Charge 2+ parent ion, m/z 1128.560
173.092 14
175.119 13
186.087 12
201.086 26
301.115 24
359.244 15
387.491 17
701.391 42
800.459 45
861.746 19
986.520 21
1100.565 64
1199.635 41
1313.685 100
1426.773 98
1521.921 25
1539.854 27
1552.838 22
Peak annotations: 175.119 (y1), 359.244 (y3), 701.391 (y7), 800.459 (y8), 986.520 (y10), 1100.565 (y11), 1199.635 (y12), 1313.685 (y13), 1426.773 (y14), 1539.854 (y15), 201.086 (b2), 173.092 (a2), 186.087 (int(GQ)), 301.115 (int(DGQ))
First choice: AETDDGQILNVNADVAAAELAR
Match probability: 99%
Modified residues: none
Elemental formula: C93H154N28O37
Share of listed intensity explained: 87%
Backbone bonds with an ion: 11 of 21
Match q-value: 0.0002
Specificity: one end was not made by the enzyme

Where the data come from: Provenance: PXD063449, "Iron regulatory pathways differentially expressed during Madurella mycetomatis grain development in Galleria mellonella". The sample under study is from Madurella mycetomatis. The sample: strain: MM55; material: mycelia; treatment: iron limitation; time: 7 days; medium: iron-deplete yeast nitrogen base with glucose and glutamine, pH 6.5; extract: SDS lysate, FASP tryptic digest. The peptides come from proteins digested with trypsin. Tandem mass spectra were obtained on Q Exactive by means of HCD fragmentation.